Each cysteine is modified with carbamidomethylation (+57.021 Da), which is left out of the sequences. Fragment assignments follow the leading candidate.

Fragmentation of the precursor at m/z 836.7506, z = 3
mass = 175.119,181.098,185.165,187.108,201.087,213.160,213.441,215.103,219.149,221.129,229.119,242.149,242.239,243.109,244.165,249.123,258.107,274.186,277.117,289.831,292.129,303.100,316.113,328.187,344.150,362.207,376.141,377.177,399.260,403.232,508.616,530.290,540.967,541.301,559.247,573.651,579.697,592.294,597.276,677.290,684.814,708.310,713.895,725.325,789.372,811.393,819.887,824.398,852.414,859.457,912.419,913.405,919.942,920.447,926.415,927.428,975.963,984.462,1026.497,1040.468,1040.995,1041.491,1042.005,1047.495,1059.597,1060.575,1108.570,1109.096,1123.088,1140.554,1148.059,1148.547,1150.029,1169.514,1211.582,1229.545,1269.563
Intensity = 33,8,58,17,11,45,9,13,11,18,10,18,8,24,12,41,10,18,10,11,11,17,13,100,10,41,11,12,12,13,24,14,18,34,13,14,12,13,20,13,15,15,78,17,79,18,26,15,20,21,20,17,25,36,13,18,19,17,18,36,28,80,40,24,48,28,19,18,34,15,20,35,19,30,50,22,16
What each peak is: y1+ = 175.119, a2+ = 185.165, b2+ = 213.160, y2+ = 274.186, b3+ = 328.187, y3+ = 403.232, b5+ = 541.301, y7+ = 789.372, y15++ = 819.887, y17++ = 919.942, y17++ iso1 = 920.447, y8+ = 926.415, y18-NH3++ = 975.963, y18++ = 984.462, y10+ = 1040.468, y19++ = 1041.491, y21++ = 1148.547, y11+ = 1169.514
ID: VLDVNQ[+0.9840]TVQELVEGGHPSSDEVR
Reliability: 0.55
Not ruled out: VLDVNQTVQELVEGGHPSSDEVR as its M+1 isotope [0.30]; VLDVN[+0.9840]QTVQELVEGGHPSSDEVR [0.10]
Protein match: Spectrin beta chain (Sptbn4, Q8VIE5); Residues: 933-955; Organism: Mus musculus

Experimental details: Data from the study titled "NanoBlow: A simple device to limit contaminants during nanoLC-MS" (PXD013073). Organism: Mus musculus. Sample details: material: brain tryptic digest; dose: 100 ng peptide injected. The protein sample was treated with trypsin for digestion. Measured on Q Exactive (HCD).